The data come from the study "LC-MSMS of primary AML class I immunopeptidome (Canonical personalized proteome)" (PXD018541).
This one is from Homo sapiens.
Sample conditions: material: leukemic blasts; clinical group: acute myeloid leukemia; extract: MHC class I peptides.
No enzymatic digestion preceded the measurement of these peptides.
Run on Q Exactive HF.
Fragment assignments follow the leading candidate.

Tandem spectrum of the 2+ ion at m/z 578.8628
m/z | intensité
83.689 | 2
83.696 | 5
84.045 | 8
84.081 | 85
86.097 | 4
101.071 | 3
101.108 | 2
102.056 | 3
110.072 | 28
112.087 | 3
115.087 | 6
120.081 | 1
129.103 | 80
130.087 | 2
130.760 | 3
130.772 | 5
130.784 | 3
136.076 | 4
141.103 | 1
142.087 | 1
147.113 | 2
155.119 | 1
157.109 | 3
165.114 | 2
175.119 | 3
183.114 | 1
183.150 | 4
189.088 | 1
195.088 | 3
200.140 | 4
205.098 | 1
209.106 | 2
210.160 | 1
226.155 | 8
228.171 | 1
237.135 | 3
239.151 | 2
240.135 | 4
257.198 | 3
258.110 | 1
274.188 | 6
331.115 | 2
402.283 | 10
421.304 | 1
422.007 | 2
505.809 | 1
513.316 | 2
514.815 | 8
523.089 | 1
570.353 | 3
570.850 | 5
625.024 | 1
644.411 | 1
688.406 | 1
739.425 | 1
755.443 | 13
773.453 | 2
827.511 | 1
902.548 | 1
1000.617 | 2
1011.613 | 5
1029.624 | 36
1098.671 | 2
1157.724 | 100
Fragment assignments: 84.045 E-H2O immonium; 84.081 K-NH3 immonium; 86.097 L/I immonium; 101.108 K immonium; 102.056 E immonium; 112.087 R-NH3 immonium; 129.103 y1-H2O; 130.087 y1-NH3; 147.113 y1; 239.151 b2-NH3; 402.283 y3; 505.809 b8++; 513.316 b4; 570.353 precursor-NH3++; 644.411 y5; 755.443 b6; 773.453 y6; 1000.617 y8
Top candidate: RVKELEVRK
Confidence: fairly confident, 90%
Next best: none
Modifications: none | Chemical formula: C50H93N17O14 | Theoretical neutral mass: 1155.7088 Da | Precursor mass error: +1.9 ppm | Intensity explained: 44% | Backbone bonds with an ion: 5 of 8 | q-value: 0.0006 | Precursor neutral mass: 1155.711 Da | Stretches of unproven order: V2-K3, L5-E6, V7-R8